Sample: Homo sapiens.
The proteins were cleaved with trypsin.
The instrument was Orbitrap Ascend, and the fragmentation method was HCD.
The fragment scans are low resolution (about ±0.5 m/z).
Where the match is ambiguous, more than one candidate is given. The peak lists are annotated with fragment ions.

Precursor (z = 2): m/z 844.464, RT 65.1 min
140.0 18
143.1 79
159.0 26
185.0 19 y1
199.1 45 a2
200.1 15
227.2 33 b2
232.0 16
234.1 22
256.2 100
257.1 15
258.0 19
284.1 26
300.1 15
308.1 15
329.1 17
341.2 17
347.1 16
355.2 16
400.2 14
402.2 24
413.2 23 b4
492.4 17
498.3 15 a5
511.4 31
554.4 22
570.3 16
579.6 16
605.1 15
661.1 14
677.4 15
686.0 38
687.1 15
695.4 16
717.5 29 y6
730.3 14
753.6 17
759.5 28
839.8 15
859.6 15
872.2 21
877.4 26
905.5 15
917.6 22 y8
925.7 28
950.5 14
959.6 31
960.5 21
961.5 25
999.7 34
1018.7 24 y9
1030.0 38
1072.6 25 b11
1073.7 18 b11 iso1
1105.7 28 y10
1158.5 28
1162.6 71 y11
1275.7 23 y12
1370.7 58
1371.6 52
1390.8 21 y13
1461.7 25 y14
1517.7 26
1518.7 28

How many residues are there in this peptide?
16 amino acid residues.

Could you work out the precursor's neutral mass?
Multiplying (m/z − 1.00728) by 2 gives a neutral mass of 1686.913 Da.

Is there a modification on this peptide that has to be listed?
Yes. Modification(s): a heavy SILAC label on R16.

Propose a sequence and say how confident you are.
LIADLGSTSITNLGFR[Label:13C(6)15N(4)]
Chance of being right: 99%
Alternative assignments: none close

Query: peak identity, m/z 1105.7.
m/z 1105.7 = y10; the last 10 residues (STSITNLGFR), charge 1+.

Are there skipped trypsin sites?
Count: 0.